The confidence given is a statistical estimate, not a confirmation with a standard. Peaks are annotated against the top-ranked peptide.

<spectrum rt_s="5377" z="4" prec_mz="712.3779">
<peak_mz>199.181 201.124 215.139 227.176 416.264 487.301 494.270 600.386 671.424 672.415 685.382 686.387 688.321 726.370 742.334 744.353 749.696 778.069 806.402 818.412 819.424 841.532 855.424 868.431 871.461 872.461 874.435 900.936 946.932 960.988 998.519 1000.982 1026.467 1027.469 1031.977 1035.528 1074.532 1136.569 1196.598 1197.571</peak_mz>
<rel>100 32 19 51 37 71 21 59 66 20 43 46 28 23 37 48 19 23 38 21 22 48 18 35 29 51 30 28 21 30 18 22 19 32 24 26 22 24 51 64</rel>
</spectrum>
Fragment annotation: 416.264 y4; 487.301 y5 +A; 600.386 y6 +L; 671.424 y7 +A; 841.532 y9 +GL; 868.431 y18^2+; 998.519 b10; 688.321 b13^2+ +IE[Cation:K]P; 946.932 b19^2+; 1031.977 b21^2+ +IG
Rank 1: DGTLKPGDTIIEPTSGNTGIGLALAAAVR with a potassium ion in place of a proton (+37.956 Da); the site is not settled
Estimated probability: 40%
Other contenders: something unlisted (60%)

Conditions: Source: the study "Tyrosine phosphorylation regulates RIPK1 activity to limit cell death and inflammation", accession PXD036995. Species: Homo sapiens. Conditions of this sample: strain: HEK293T; material: cells; genotype: overexpression of Flag-tagged human RIPK1; treatment: anti-Flag pull-down of Flag-RIPK1; extract: anti-Flag immunoprecipitate, in-gel tryptic digest. The proteins underwent trypsin digestion. Acquisition details: instrument Orbitrap Fusion, fragmentation HCD.